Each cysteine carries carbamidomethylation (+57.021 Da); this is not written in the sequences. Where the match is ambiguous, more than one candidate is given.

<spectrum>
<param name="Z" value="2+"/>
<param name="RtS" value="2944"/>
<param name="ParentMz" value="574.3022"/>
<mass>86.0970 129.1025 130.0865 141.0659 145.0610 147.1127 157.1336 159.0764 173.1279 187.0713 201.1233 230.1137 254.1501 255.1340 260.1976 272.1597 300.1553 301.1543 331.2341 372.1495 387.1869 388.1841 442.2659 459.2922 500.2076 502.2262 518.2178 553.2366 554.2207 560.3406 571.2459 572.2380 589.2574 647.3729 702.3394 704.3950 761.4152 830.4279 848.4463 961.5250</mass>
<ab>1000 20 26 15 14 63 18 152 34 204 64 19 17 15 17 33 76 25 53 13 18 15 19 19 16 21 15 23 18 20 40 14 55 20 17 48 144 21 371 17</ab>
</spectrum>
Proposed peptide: DAISGGSTQAIK
Confidence in the match: firm, 99%
Alternative assignments: -
PTMs: none; Elemental formula: C47H82N14O19; Mass error: +1.6 ppm; Matched intensity: 88%; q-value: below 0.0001; Observed mass: 1146.590 Da; Stretches of unproven order: D1-A2
Peak labels: 86.0970 immonium L/I, 129.1025 y1-H2O, 130.0865 y1-NH3, 145.0610 internal SG, 147.1127 y1, 159.0764 a2, 173.1279 internal IS-CO, 187.0713 b2, 201.1233 internal IS, 230.1137 internal TQ, 260.1976 y2, 272.1597 a3, 300.1553 b3, 331.2341 y3, 387.1869 b4, 388.1841 internal STQA, 442.2659 y4-NH3, 459.2922 y4, 560.3406 y5, 647.3729 y6, 704.3950 y7, 761.4152 y8, 848.4463 y9, 961.5250 y10

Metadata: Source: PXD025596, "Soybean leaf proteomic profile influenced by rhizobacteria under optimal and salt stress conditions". The sample was sourced from Glycine max. The protease here was trypsin. The mass spectrometer used for acquisition was Q Exactive HF.